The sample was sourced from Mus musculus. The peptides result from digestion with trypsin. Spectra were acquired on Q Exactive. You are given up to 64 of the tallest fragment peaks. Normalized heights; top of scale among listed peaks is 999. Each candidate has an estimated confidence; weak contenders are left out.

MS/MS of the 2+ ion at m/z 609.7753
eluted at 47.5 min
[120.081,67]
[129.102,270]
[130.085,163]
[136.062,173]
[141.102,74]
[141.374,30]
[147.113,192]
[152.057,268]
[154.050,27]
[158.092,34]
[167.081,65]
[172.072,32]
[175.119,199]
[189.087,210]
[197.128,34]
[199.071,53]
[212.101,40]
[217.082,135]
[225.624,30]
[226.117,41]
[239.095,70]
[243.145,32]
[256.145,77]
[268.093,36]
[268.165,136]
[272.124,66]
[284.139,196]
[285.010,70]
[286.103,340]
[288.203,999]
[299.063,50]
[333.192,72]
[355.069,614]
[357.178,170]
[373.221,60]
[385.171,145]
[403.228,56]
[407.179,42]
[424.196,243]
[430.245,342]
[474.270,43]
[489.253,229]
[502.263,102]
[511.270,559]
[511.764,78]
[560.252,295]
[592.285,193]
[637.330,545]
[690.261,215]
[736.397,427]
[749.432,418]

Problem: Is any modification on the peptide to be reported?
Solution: Yep: phosphorylation on S3.

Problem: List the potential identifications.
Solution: SES[Phospho]VVYADIR
Probability correct: 95%

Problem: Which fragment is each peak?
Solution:
- y1-NH3, 158.092
- y1, 175.119
- a2, 189.087
- b2-H2O, 199.071
- b2, 217.082
- b3-H3PO4, 286.103
- y2, 288.203
- b4-H3PO4, 385.171
- y3, 403.228
- y4, 474.270
- y5, 637.330
- y6, 736.397

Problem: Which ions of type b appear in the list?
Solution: b2.

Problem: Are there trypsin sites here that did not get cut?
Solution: No, none.

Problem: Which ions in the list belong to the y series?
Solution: y1, y2, y3, y4, y5 and y6.